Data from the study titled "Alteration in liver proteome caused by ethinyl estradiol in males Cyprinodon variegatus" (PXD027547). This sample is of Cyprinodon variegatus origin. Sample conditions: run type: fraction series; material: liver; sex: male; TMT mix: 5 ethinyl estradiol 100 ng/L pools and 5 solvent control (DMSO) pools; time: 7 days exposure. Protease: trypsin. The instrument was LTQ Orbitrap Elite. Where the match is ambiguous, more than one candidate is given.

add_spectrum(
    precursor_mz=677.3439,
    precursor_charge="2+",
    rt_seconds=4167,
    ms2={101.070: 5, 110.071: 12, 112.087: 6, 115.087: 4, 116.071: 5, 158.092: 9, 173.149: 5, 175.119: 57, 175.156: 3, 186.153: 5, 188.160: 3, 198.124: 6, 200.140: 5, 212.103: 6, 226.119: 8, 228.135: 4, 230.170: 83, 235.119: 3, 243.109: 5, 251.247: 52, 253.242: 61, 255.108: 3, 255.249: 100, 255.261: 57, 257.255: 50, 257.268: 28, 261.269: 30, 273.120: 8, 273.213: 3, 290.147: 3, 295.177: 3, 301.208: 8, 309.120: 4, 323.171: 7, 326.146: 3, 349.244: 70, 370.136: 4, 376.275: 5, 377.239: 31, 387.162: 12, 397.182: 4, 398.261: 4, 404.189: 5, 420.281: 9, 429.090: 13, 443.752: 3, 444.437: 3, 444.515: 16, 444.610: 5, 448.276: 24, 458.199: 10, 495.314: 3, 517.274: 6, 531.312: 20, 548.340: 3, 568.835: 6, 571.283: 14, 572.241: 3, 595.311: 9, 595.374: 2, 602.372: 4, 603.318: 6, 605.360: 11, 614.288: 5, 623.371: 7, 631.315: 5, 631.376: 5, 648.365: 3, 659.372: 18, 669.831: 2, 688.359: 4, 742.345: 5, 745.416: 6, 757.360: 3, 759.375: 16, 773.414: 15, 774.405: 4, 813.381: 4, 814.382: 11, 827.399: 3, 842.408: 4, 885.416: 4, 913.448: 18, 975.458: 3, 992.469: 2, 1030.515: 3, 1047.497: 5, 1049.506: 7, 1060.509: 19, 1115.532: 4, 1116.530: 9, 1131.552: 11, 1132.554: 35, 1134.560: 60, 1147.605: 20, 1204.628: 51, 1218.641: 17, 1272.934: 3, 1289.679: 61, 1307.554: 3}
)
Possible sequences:
* (tmt)-FAM(ox)QNLNDR [0.99]
Mass error: +1.7 ppm; Share of listed intensity explained: 31%; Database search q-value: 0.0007
Labelled peaks:
101.070 Q immonium
112.087 R-NH3 immonium
158.092 y1-NH3
175.119 y1
230.170 tag ion
273.120 y2-NH3
290.147 y2
349.244 a1
377.239 b1
387.162 y3-NH3
404.189 y3
420.281 a2
448.276 b2
517.274 y4
531.312 b3-CH4SO
595.311 b3
614.288 y5-NH3
631.315 y5
659.372 b4-CH4SO
742.345 y6-NH3
759.375 y6
773.414 b5-CH4SO
842.408 y7-CH4SO
913.448 y8-CH4SO